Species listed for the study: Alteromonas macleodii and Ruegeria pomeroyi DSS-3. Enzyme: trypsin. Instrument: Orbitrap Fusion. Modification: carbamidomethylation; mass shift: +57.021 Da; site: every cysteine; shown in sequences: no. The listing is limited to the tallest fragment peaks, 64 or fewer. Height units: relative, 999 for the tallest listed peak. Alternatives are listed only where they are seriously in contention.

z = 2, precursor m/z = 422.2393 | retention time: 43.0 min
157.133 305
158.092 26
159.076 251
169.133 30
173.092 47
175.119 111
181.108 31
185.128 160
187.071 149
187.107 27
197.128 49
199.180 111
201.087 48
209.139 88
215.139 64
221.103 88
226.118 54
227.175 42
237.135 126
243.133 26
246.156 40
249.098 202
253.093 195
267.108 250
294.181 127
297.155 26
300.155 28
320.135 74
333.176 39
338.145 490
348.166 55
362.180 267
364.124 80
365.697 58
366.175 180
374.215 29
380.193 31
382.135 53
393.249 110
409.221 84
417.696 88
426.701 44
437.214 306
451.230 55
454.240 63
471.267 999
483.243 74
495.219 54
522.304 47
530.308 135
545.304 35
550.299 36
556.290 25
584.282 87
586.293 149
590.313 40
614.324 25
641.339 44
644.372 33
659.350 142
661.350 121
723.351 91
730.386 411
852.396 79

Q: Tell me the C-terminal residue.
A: K, lysine.

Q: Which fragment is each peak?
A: 294.181 [y2 +FK], 393.249 [y3 +V], 530.308 [y4 +H], 659.350 [y5 +E], 730.386 [y6 +A], 365.697 [y6++], 185.128 [b2 +IA], 451.230 [b4 +EH], 226.118 [b4++], 550.299 [b5 +V], 641.339 [y5-H2O], 157.133 [a2], 522.304 [a5], 320.135 [internal AEH-H2O], 338.145 [internal AEH], 348.166 [internal EHV-H2O], 366.175 [internal EHV], 437.214 [internal AEHV]

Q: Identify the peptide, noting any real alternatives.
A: IAEHVFK
Confidence: firm, 99%
Other candidates: none close
Probably mixed in: GEILEHDPQAR (3+, m/z 422.21): 175.119 [y1], 187.071 [b2], 246.156 [y2], 300.155 [b3], 374.215 [y3], 471.267 [y4], 586.293 [y5], 723.351 [y6], 852.396 [y7]